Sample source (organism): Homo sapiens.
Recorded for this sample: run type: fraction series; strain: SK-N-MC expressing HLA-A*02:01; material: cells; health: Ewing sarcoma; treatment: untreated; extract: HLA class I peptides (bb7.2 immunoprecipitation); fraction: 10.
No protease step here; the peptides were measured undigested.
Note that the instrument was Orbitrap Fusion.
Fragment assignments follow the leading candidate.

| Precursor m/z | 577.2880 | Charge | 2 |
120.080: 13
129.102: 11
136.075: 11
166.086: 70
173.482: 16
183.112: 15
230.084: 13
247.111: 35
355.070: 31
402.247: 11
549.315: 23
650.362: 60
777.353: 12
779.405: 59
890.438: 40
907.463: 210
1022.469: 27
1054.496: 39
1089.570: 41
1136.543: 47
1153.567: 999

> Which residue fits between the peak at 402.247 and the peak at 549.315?
The step is 147.068; phenylalanine (F) has residue mass 147.068 and matches it.

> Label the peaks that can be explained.
1153.567 -> precursor | 907.463 -> y7 | 650.362 -> y5 | 779.405 -> y6 | 890.438 -> y7-17 | 1054.496 -> y8 | 247.111 -> b2 | 1022.469 -> b8 | 549.315 -> y4 | 183.112 -> b2-64 | 120.080 -> immonium F | 402.247 -> y3

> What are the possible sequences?
VM(+15.99)QETFRNL, probability 99%

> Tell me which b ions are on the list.
b2 and b8.

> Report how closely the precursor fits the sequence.
Calculation gives m/z 577.2871, hence an error of +1.5 ppm.